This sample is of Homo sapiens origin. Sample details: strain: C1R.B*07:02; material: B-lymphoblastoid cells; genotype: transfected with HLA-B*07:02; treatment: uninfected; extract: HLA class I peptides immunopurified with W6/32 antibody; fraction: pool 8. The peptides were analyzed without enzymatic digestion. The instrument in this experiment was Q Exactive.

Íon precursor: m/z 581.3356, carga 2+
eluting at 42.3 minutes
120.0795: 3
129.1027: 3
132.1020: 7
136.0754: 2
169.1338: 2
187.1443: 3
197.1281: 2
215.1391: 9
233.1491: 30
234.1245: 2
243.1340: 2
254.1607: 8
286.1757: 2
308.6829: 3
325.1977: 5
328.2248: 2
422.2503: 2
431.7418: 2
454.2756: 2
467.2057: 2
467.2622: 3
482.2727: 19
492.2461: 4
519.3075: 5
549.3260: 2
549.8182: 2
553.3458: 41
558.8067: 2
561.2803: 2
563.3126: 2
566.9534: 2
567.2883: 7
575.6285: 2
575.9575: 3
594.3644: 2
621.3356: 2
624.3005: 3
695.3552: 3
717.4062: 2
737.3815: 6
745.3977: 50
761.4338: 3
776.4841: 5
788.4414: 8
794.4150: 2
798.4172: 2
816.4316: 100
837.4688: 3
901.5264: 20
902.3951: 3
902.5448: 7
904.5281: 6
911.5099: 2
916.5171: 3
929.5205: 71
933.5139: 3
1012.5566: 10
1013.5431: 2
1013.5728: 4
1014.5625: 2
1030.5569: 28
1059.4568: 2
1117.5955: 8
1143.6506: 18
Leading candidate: RPAPPPEALTL, confident, 99%
PTMs: none | Elemental formula: C53H88N14O15 | Calculated mass: 1160.6554 Da | Precursor mass error: +1.1 ppm | Explained intensity: 66% | Bonds covered: 9 of 10 | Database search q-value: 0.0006 | Organism: Homo sapiens
Identified fragments: 132.1020 = y(1), 215.1391 = y(2)-H2O, 233.1491 = y(2), 254.1607 = b(2), 286.1757 = internal ALT, 308.6829 = b(6)++, 325.1977 = b(3), 328.2248 = y(3)-H2O, 422.2503 = b(4), 492.2461 = internal PPPEA, 519.3075 = b(5), 717.4062 = a(7), 745.3977 = b(7), 788.4414 = a(8), 798.4172 = b(8)-H2O, 816.4316 = b(8), 837.4688 = y(8), 901.5264 = a(9), 911.5099 = b(9)-H2O, 929.5205 = b(9), 1012.5566 = b(10)-H2O, 1013.5431 = b(10)-NH3, 1030.5569 = b(10)